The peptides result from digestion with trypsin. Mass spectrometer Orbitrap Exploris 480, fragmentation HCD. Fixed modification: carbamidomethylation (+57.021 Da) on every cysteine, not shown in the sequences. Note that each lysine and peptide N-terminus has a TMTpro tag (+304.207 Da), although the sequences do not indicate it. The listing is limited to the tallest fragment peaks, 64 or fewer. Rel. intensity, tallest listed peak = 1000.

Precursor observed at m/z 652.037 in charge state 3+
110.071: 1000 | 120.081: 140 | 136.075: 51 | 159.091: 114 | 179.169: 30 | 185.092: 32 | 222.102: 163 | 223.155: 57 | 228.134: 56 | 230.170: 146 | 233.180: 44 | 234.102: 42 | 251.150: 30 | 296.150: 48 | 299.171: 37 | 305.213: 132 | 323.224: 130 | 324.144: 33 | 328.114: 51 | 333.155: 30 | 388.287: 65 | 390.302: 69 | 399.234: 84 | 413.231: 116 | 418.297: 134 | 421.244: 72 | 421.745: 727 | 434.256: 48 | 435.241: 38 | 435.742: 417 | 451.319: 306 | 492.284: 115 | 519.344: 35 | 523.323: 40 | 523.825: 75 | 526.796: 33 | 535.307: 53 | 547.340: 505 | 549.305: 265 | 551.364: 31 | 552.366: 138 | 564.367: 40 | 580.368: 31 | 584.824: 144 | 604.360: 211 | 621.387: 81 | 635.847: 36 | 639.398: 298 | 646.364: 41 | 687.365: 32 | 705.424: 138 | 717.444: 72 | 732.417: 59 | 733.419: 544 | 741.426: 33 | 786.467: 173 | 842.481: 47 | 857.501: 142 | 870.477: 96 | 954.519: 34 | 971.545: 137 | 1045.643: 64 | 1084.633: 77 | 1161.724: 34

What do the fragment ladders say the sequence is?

In neutral form, the 3+ precursor at m/z 652.037 has a mass of 1953.089 Da.

y ions in order from the C-terminus, measured from water plus a proton (19.018):
y1 451.319: +432.301 = K(+304.21)
y2 552.366: +101.047 = T
y3 639.398: +87.032 = S
y4 786.467: +147.069 = F
y5 857.501: +71.034 = A
y6 971.545: +114.044 = N
y7 1084.633: +113.088 = L/I
MH+ minus the last y ion: 869.46 = residues left unassigned

Beginning at a proton (1.007), read the b ions from the N-terminus:
b1 418.297: +417.290 = L/I with the terminal +304.21
b2 547.340: +129.043 = E
b3 733.419: +186.079 = W
b4 870.477: +137.058 = H

It matches IEWHLNAFSTK, which is 1953.097 Da by calculation. The masses do not tell L from I, so that choice is not read from the ladders.

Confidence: very high
Ion assignments:
110.071,imm. H
120.081,imm. F
159.091,imm. W
223.155,int(HL-28)
228.134,int(LN)
251.150,int(HL)
296.150,int(WH-28)
299.171,int(LNA)
305.213,whole tag
324.144,int(WH)
333.155,int(NAF)
390.302,a1
418.297,b1
435.742,b4^2
451.319,y1
492.284,b5^2
519.344,a2
547.340,b2
549.305,b6^2
552.366,y2
584.824,b7^2
621.387,y3-18
639.398,y3
646.364,precursor-17^3
705.424,a3
733.419,b3
786.467,y4
842.481,a4
857.501,y5
870.477,b4
954.519,y6-17
971.545,y6
1084.633,y7